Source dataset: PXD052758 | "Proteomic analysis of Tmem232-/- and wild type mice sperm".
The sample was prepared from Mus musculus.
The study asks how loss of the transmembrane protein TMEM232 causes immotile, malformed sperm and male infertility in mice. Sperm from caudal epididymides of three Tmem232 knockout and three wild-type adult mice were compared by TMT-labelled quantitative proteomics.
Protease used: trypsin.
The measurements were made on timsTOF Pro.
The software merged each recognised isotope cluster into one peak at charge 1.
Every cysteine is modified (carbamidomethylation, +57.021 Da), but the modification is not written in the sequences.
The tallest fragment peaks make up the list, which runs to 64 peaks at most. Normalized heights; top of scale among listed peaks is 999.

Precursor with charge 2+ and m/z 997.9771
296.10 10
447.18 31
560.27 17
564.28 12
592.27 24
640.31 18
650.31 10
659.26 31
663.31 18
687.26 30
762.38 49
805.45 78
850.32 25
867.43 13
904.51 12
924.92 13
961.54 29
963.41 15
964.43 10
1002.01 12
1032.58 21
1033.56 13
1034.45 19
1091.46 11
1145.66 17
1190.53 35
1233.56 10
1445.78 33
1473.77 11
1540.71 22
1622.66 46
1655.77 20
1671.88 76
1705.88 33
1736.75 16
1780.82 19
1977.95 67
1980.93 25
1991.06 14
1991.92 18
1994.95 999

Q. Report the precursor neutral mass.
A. The neutral mass is 1993.940 Da, from (m/z − 1.00728) × 2.

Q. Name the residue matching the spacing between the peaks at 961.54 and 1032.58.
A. They sit 71.04 apart, and that matches alanine (A) (residue mass 71.04).

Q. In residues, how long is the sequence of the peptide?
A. Length: 17 residues.

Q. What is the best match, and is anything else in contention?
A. CYPEHYIAGVPYGELVK 90%

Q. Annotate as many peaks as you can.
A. {"296.10": "a2", "640.31": "int(PEHYI)", "659.26": "a5", "687.26": "b5", "805.45": "y7", "850.32": "b6", "904.51": "y8", "924.92": "b16²⁺", "961.54": "y9", "963.41": "b7", "1032.58": "y10", "1034.45": "b8", "1091.46": "b9", "1145.66": "y11", "1190.53": "b10", "1445.78": "y13", "1671.88": "y15"}

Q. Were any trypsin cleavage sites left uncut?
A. The peptide contains none.